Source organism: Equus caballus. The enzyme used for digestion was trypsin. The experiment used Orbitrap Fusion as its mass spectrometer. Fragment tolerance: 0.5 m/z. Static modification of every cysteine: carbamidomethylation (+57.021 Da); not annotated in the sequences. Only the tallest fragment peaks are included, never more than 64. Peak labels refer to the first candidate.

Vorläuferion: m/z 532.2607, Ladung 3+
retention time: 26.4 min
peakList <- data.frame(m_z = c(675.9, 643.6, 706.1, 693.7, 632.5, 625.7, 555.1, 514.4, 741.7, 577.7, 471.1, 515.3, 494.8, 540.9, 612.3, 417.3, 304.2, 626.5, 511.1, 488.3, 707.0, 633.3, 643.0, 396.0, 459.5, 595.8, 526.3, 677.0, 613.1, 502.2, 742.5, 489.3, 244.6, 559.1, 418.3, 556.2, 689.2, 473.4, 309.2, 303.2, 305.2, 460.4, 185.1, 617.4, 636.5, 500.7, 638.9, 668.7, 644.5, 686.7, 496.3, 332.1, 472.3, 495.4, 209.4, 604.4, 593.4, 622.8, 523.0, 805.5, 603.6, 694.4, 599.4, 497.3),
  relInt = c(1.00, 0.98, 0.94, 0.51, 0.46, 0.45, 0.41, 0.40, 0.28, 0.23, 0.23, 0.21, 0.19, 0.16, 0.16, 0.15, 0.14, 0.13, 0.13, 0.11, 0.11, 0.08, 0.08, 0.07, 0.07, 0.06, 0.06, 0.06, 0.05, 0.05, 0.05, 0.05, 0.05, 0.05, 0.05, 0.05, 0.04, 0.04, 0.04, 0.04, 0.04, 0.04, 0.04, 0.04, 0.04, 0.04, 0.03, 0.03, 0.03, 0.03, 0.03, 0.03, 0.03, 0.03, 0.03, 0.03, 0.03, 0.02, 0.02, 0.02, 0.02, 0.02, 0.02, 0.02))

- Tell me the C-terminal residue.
  K, lysine.

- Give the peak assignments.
  y2 +RK	303.2
y4 +WD	604.4
y10++	632.5
y11++ +M[Oxidation]	706.1
y11+++	471.1
y12++ +A	741.7
y12+++	494.8
b2 +LA	185.1
b3 +M[Oxidation]	332.1
b7	805.5
a3	304.2

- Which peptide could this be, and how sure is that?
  {"LAM[Oxidation]FNPDVSWDRK": "confident, 99%"}

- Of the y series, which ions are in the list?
  y2, y4, y10, y11 and y12.

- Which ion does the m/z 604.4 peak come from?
  Identity of m/z 604.4: y4 - the last 4 residues (WDRK), charge 1+.

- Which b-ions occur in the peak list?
  b2, b3 and b7.

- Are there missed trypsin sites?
  1 in total, after R12.